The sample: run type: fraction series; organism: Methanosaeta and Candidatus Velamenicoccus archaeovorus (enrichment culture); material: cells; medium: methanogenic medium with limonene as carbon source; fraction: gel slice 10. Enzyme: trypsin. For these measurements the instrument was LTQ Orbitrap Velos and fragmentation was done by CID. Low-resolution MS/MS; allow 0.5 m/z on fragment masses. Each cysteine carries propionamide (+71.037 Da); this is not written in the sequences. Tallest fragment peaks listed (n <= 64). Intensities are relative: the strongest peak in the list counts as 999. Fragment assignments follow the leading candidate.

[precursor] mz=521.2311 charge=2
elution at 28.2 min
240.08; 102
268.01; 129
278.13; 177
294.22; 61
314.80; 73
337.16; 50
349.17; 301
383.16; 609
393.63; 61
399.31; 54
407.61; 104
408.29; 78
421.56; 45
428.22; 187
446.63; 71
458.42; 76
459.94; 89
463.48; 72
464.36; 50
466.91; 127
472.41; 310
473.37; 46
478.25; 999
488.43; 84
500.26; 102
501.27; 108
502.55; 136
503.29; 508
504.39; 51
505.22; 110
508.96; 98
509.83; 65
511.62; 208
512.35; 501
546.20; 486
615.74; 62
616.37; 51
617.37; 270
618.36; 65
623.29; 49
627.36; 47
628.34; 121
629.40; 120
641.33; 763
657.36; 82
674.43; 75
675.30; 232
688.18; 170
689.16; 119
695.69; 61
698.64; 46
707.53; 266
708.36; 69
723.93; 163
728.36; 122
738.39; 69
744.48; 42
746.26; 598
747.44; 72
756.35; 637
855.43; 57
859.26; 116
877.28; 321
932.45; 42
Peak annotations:
278.13: y2 +MK
349.17: y3 +A
478.25: y4 +E
240.08: y4++
641.33: y5 +Y
756.35: y6 +D
855.43: y7 +V
428.22: y7++
623.29: y5-H2O
738.39: y6-H2O
383.16: b4-H2O
546.20: b5-H2O
675.30: b6-H2O
746.26: b7-H2O
877.28: b8-H2O
512.35: parent-H2O++
747.44: b7-H2O isotope
Likeliest peptide: EGVDYEAMK
Estimated probability: 99%
Elemental formula: C44H68N10O17S; Theoretical neutral mass: 1040.4485 Da; Share of listed intensity explained: 55%; Backbone bonds with an ion: 6 of 8; Observed mass: 1040.448 Da; Order taken from the database: E1-G2, M8-K9